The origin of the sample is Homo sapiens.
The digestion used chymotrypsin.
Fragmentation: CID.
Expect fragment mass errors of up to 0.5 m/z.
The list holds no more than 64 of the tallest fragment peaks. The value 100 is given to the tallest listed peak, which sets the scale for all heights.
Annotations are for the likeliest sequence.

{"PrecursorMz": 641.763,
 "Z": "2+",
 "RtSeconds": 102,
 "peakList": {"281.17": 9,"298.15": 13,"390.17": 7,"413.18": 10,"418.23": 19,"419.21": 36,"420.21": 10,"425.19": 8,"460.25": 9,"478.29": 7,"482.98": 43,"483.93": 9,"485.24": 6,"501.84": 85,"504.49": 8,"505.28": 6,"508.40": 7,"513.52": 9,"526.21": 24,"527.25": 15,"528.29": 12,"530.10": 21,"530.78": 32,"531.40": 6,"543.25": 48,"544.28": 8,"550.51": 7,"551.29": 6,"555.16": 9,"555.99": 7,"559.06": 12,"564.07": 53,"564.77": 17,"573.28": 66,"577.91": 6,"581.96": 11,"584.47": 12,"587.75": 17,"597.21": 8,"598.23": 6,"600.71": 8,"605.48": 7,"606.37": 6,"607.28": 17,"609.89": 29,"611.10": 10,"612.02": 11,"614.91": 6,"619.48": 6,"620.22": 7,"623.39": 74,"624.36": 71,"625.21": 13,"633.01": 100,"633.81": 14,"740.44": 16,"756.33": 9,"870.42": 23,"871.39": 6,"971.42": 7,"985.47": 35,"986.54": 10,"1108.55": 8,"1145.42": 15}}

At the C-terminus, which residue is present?
It is arginine (R).

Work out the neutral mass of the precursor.
Taking the proton mass 1.00728 off the m/z and then multiplying by 2 gives 1281.511 Da.

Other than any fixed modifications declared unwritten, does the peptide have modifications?
Yes, the following: carbamidomethylation on C2 and carbamidomethylation on C7.

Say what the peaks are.
b2 = 298.15 | b3 = 413.18 | y3 = 425.19 | b4 = 527.25 | y9^2+ = 573.28 | precursor-H2O^2+ = 633.01 | y6 = 756.33 | y7 = 870.42 | y7 iso1 = 871.39 | b8 = 971.42 | y8 = 985.47 | y8 iso1 = 986.54 | b9 = 1108.55 | y9 = 1145.42

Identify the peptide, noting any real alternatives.
HC[Carbamidomethyl]DNGNC[Carbamidomethyl]IHR
Estimated confidence: almost certain

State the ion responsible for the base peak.
m/z 633.01 is assigned as precursor-H2O^2+, that is, the whole peptide after loss of water.

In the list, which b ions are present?
b2, b3, b4, b8 and b9.

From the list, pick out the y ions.
y3, y6, y7, y8 and y9.